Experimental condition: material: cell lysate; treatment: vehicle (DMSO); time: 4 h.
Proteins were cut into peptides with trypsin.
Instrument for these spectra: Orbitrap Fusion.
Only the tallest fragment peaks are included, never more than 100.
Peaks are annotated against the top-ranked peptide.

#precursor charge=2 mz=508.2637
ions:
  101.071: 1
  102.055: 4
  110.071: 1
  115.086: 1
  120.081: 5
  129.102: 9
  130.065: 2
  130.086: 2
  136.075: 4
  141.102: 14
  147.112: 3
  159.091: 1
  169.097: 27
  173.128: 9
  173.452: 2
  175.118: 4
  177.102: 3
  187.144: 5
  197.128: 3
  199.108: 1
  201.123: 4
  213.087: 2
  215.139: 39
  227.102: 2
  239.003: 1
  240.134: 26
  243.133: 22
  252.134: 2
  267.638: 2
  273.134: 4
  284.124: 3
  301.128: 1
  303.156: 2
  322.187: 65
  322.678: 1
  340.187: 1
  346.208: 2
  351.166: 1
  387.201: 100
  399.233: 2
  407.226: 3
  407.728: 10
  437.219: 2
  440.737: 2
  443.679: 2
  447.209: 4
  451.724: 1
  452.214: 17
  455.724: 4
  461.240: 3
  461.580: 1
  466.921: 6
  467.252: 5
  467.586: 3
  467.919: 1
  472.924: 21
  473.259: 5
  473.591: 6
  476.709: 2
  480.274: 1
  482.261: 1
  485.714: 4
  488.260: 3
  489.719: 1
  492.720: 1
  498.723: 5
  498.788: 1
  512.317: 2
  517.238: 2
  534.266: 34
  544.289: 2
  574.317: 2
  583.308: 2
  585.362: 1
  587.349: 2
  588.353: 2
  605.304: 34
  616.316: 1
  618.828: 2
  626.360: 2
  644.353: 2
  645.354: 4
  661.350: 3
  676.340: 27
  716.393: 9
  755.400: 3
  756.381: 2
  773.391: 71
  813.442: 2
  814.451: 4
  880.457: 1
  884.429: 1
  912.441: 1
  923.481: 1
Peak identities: [(175.118, "y1 +R"), (322.187, "y2 +F"), (534.266, "y4 +PD"), (267.638, "y4^2"), (605.304, "y5 +A"), (303.156, "y5^2"), (676.340, "y6 +A"), (773.391, "y7 +P"), (387.201, "y7^2"), (451.724, "y8^2 +E"), (243.133, "b2 +LE"), (340.187, "b3 +P"), (482.261, "b5 +AA"), (517.238, "y4-17"), (884.429, "y8-18"), (215.139, "a2"), (141.102, "int PA-28"), (169.097, "int PA"), (199.108, "int EP-28"), (213.087, "int PD"), (227.102, "int EP"), (240.134, "int PAA"), (284.124, "int APD"), (452.214, "int PAAPD"), (102.055, "immonium E"), (120.081, "immonium F")]
Proposed peptide: LEPAAPDFR
P(correct): 0.99
Formula: C46H70N12O14; Explained intensity: 71%; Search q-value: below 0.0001; Residues whose order the peaks leave open: P6-D7